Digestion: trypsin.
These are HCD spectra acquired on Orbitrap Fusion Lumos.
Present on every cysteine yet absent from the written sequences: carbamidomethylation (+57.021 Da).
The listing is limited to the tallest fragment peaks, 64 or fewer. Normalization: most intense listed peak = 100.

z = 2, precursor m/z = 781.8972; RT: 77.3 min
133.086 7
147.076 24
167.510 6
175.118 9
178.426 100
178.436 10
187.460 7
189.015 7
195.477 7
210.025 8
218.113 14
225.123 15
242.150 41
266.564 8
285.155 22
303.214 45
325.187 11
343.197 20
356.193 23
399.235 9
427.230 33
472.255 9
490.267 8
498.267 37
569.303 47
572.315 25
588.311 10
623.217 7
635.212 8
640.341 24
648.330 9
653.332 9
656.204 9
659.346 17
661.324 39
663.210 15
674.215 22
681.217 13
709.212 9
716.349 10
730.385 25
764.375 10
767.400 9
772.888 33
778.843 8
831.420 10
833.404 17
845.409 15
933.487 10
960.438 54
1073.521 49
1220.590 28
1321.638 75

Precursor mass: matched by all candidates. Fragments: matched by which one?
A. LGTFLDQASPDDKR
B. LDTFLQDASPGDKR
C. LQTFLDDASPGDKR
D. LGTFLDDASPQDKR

LQTFLDDASPGDKR, option C. How many b and y ions does each candidate match? 2 for A, 7 for B, 15 for C and 4 for D.

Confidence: near certain
What each peak is: 175.118 [y1], 225.123 [b2-NH3], 242.150 [b2], 303.214 [y2], 325.187 [b3-H2O], 343.197 [b3], 472.255 [b4-H2O], 490.267 [b4], 572.315 [y5], 659.346 [y6], 661.324 [y12++], 716.349 [y13-H2O++], 730.385 [y7], 772.888 [precursor-H2O++], 833.404 [b7], 845.409 [y8], 960.438 [y9], 1073.521 [y10], 1220.590 [y11], 1321.638 [y12]